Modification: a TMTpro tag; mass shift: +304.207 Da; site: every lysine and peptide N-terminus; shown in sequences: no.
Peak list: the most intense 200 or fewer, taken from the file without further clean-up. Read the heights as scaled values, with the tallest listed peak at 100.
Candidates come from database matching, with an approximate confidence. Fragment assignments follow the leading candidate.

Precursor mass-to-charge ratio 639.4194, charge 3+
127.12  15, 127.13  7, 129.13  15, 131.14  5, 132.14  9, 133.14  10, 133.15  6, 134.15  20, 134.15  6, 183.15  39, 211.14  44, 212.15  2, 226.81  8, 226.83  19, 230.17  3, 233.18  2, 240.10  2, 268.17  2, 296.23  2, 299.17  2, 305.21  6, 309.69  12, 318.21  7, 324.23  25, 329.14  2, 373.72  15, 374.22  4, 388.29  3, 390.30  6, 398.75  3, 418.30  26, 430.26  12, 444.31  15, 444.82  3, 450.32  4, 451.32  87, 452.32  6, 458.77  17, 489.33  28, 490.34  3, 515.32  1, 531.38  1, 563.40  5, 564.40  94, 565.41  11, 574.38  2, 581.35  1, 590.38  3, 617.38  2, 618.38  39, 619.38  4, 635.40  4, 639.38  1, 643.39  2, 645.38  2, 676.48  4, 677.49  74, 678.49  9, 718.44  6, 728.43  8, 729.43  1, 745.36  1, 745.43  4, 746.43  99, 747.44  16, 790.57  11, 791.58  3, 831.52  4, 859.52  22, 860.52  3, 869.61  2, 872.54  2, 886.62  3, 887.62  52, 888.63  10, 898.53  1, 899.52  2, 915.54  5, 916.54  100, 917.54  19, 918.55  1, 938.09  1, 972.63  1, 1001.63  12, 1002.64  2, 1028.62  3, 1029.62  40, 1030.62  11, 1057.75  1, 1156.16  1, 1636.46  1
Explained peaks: reporter at 127.12 | reporter at 127.13 | reporter at 129.13 | reporter at 131.14 | reporter at 132.14 | reporter at 133.14 | reporter at 133.15 | reporter at 134.15 | reporter at 134.15 | internal LP-CO at 183.15 | internal LP at 211.14 | internal LP M+1 at 212.15 | internal GLP at 268.17 | internal QIG at 299.17 | intact tag at 305.21 | internal LPI at 324.23 | internal AEQ at 329.14 | a1 at 390.30 | b1 at 418.30 | y5 2+ at 444.31 | y5 2+ M+1 at 444.82 | y1 at 451.32 | y1 M+1 at 452.32 | b2 at 489.33 | b2 M+1 at 490.34 | y2 at 564.40 | y2 M+1 at 565.41 | a3 at 590.38 | b3 at 618.38 | b3 M+1 at 619.38 | y3 at 677.49 | y3 M+1 at 678.49 | a4 at 718.44 | b4-H2O at 728.43 | b4-H2O M+1 at 729.43 | b4 at 746.43 | b4 M+1 at 747.44 | y4 at 790.57 | y4 M+1 at 791.58 | a5 at 831.52 | b5 at 859.52 | b5 M+1 at 860.52 | y5 at 887.62 | y5 M+1 at 888.63 | b6-H2O at 898.53 | b6-NH3 at 899.52 | b6 at 916.54 | b6 M+1 at 917.54 | b6 M+2 at 918.55 | a7 at 1001.63 | a7 M+1 at 1002.64 | b7 at 1029.62 | b7 M+1 at 1030.62
Top hit: IAEQIGLPIIIK
Match confidence: secure, 99%
Other possibilities: none close
Modifications: only the fixed ones
Chemical formula: C78[13C]14H160N16[15N]4O22
Bond coverage: 11 of 11
Source protein: Pyruvate carboxylase (Bd3861, Q6MGR3)
Position in protein: 149-160
Observed mass: 1915.236 Da
Order taken from the database: none

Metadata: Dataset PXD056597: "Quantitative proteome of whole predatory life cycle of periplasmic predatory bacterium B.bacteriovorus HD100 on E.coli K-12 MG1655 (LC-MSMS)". The biological material was derived from Bdellovibrio bacteriovorus HD100. Cleaved with trypsin. Note that the instrument was Orbitrap Fusion Lumos.